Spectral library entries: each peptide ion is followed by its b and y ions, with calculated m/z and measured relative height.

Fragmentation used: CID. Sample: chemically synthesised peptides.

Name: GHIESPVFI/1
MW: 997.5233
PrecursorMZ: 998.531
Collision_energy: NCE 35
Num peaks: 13
279.1703 1 y2
308.1717 4 b3
378.2387 1 y3
437.2143 8 b4
475.2915 10 y4
524.2463 41 b5
562.3235 9 y5
621.2991 2 b6
691.3661 2 y6
720.3675 39 b7
804.4502 7 y7
867.4359 100 b8
941.5091 1 y8

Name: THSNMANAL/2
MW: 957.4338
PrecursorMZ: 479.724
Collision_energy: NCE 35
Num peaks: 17
203.1390 10 y2
239.1139 1 b2
286.1183 1 b5++
317.1819 5 y3
321.6368 1 b6++
326.1459 1 b3
378.6583 7 b7++
388.2191 5 y4
414.1769 100 b8++
440.1888 2 b4
519.2595 1 y5
571.2293 11 b5
633.3025 1 y6
642.2664 13 b6
720.3345 1 y7
756.3093 24 b7
827.3464 28 b8

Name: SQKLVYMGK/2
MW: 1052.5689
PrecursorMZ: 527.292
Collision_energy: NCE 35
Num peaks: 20
204.1343 11 y2
216.0979 28 b2
229.1421 1 b4++
299.1569 1 y5++
335.1747 14 y3
344.1928 8 b3
360.2080 1 b6++
419.7464 30 y7++
425.7282 9 b7++
454.2390 6 b8++
457.2769 29 b4
498.2381 61 y4
556.3453 22 b5
597.3065 64 y5
710.3906 100 y6
719.4086 9 b6
838.4855 96 y7
850.4492 14 b7
907.4706 8 b8
966.5441 1 y8

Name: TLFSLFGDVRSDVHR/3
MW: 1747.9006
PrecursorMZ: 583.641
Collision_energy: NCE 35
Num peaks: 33
175.1190 1 y1
206.1268 1 y3++
215.1390 5 b2
307.1562 1 y5++
312.1779 1 y2
362.2074 2 b3
385.2068 1 y6++
411.2463 1 y3
434.7410 6 y7++
449.2395 1 b4
492.2545 2 y8++
520.7653 5 y9++
526.2732 3 y4
562.3235 8 b5
568.8086 5 b10++
594.2994 11 y10++
612.3246 1 b11++
613.3052 1 y5
650.8415 6 y11++
669.8381 1 b12++
694.3575 18 y12++
709.3920 2 b6
719.3723 1 b13++
766.4134 2 b7
767.8917 100 y13++
769.4064 9 y6
824.4337 1 y14++
868.4748 1 y7
881.4404 1 b8
980.5088 1 b9
983.5017 1 y8
1040.5232 1 y9
1300.6757 1 y11

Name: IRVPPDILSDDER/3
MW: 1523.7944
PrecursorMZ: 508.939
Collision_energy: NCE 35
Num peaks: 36
175.1190 2 y1
185.1341 1 b3++
210.0979 1 y3++
267.6114 1 y4++
270.1924 1 b2
282.1868 1 b5++
304.1616 8 y2
311.1274 4 y5++
339.7003 5 b6++
367.6694 19 y6++
369.2609 4 b3
396.2423 45 b7++
419.1885 7 y3
424.2114 7 y7++
452.7844 79 b8++
466.3136 3 b4
481.7249 7 y8++
496.3004 23 b9++
530.2513 1 y9++
534.2155 23 y4
553.8138 9 b10++
563.3664 1 b5
578.7776 1 y10++
611.3273 6 b11++
621.2474 100 y5
628.3119 2 y11++
675.8486 3 b12++
678.3933 17 b6
706.3624 8 y12++
734.3315 20 y6
791.4774 44 b7
847.4156 1 y7
904.5615 3 b8
962.4425 1 y8
991.5935 1 b9
1059.4952 1 y9

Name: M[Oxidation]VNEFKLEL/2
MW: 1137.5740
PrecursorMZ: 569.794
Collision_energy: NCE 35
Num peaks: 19
247.1111 22 b2
261.1445 8 y2
325.1996 4 y5++
361.1540 8 b3
374.2286 9 y3
383.1836 2 b6++
439.7257 18 b7++
446.7424 5 y7++
490.1966 92 b4
502.3235 25 y4
504.2469 100 b8++
637.2650 25 b5
649.3920 27 y5
765.3600 15 b6
778.4345 15 y6
878.4440 61 b7
892.4775 75 y7
991.5459 6 y8
1007.4866 36 b8

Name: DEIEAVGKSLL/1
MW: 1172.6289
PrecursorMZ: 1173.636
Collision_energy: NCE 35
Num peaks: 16
332.2180 1 y3
358.1609 3 b3
460.3130 8 y4
487.2035 5 b4
517.3344 36 y5
558.2406 29 b5
616.4028 25 y6
657.3090 42 b6
687.4399 16 y7
714.3304 18 b7
816.4825 8 y8
842.4254 10 b8
929.4575 100 b9
929.5666 100 y9
1042.5415 89 b10
1058.6093 19 y10

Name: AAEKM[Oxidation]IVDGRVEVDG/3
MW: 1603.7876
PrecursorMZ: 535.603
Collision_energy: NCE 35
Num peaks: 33
191.0663 7 y2
272.1241 4 b3
274.1309 1 b5++
290.1347 4 y3
330.6729 3 b6++
366.1878 19 y7++
380.2071 25 b7++
400.2191 1 b4
419.1772 1 y4
423.7012 3 y8++
437.7206 7 b8++
466.2313 1 b9++
473.2354 3 y9++
518.2457 4 y5
544.2819 3 b10++
547.2545 1 b5
593.8161 6 b11++
603.2952 1 y11++
658.3373 50 b12++
660.3385 10 b6
667.3427 1 y12++
674.3468 1 y6
707.8716 100 b13++
731.3682 5 y7
731.8640 5 y13++
759.4069 3 b7
765.3851 41 b14++
767.3825 1 y14++
846.3952 17 y8
874.4339 1 b8
931.4553 1 b9
945.4636 1 y9
1058.5476 1 y10

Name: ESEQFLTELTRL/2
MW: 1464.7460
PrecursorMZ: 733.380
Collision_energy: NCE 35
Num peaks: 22
217.0819 1 b2
288.2030 23 y2
346.1245 4 b3
389.2507 27 y3
423.2582 1 y7++
474.1831 2 b4
496.7924 1 y8++
502.3347 46 y4
560.8217 5 y9++
621.2515 9 b5
625.3430 4 y10++
631.3774 34 y5
667.8329 100 b11++
835.3832 6 b7
845.5091 31 y7
964.4258 6 b8
992.5775 21 y8
1077.5099 14 b9
1120.6361 5 y9
1178.5576 11 b10
1249.6787 1 y10
1334.6587 1 b11

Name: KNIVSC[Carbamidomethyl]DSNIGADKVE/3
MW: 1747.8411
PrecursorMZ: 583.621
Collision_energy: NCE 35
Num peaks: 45
188.1155 1 y3++
228.1525 1 b4++
243.1452 1 b2
247.1288 2 y2
281.1476 1 y5++
309.6583 1 y6++
351.6838 1 b6++
356.2292 2 b3
366.2003 5 y7++
375.2238 1 y3
409.1973 1 b7++
423.2218 2 y8++
452.7133 6 b8++
455.2976 10 b4
466.7378 5 y9++
490.2508 11 y4
509.7347 9 b9++
524.2513 2 y10++
542.3297 3 b5
561.2878 12 y5
566.2768 72 b10++
594.7875 2 b11++
604.2666 2 y11++
618.3093 96 y6
630.3061 7 b12++
647.7827 10 y12++
687.8195 4 b13++
697.3168 2 y13++
702.3604 1 b6
731.3934 7 y7
751.8670 13 b14++
753.8589 1 y14++
801.4012 100 b15++
810.8803 4 y15++
817.3873 4 b7
845.4363 1 y8
904.4193 2 b8
932.4683 1 y9
1018.4622 9 b9
1047.4952 1 y10
1131.5463 1 b10
1188.5677 1 b11
1259.6049 1 b12
1294.5580 1 y12
1374.6318 1 b13

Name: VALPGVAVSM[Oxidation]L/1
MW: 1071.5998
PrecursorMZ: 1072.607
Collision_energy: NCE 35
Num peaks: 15
366.1693 1 y3
381.2496 1 b4
438.2711 1 b5
465.2378 2 y4
536.2748 5 y5
537.3395 5 b6
608.3766 12 b7
635.3433 1 y6
692.3647 1 y7
707.4450 24 b8
789.4175 100 y8
794.4771 6 b9
902.5016 34 y9
941.5125 20 b10
973.5387 1 y10

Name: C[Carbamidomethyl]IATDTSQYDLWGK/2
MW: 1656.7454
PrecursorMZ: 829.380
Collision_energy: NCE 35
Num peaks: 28
274.1220 24 b2
345.1591 28 b3
390.2136 32 y3
446.2068 12 b4
455.2269 1 y7++
503.2976 19 y4
549.2667 1 y9++
561.2337 18 b5
618.3246 29 y5
657.3041 4 y11++
662.2814 12 b6
692.8226 4 y12++
749.3134 7 b7
749.3646 7 y13++
781.3879 39 y6
877.3720 12 b8
909.4465 21 y7
996.4785 50 y8
1040.4353 11 b9
1097.5262 56 y9
1155.4623 14 b10
1212.5531 57 y10
1268.5464 22 b11
1313.6008 62 y11
1384.6379 100 y12
1454.6256 29 b12
1497.7220 1 y13
1511.6471 3 b13

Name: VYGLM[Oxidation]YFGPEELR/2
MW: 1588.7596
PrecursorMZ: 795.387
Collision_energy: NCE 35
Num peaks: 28
263.1390 3 b2
288.2030 5 y2
320.1605 8 b3
417.2456 6 y3
424.2191 1 y7++
433.2445 3 b4
505.7507 1 y8++
546.2882 1 y4
579.2684 7 y9++
580.2800 13 b5
635.8105 5 y10++
643.3409 25 y5
664.3212 15 y11++
700.3624 100 y6
743.3433 18 b6
745.8528 10 y12++
847.4308 51 y7
890.4117 35 b7
947.4332 12 b8
1010.4942 52 y8
1044.4860 1 b9
1157.5295 39 y9
1173.5286 3 b10
1270.6136 3 y10
1302.5710 6 b11
1327.6351 19 y11
1415.6552 5 b12
1490.6985 1 y12